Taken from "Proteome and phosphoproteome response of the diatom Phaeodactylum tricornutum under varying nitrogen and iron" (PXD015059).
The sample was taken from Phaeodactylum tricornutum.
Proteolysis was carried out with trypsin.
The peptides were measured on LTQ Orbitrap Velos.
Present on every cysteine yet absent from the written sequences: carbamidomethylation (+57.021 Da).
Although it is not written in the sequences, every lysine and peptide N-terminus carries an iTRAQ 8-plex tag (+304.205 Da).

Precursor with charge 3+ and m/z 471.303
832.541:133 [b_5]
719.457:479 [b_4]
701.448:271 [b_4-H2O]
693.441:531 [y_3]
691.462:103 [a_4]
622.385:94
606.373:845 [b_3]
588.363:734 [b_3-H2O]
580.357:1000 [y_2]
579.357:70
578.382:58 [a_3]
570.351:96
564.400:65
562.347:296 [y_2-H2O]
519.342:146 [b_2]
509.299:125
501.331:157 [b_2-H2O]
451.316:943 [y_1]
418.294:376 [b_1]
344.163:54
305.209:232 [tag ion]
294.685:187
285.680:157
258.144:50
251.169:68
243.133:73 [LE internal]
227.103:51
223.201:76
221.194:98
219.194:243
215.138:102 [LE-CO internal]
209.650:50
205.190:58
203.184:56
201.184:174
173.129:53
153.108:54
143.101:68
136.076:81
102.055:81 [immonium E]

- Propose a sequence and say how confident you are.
  ITSILEK (99%)

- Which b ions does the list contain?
  b1, b2, b3, b4 and b5.

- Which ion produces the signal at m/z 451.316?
  m/z 451.316 = y_1; the last residue (K), charge 1+.

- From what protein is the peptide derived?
  GYF domain-containing protein (PTTT1_LOCUS45594, A0A8J9SV53), residues 505 to 511.

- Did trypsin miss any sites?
  None present.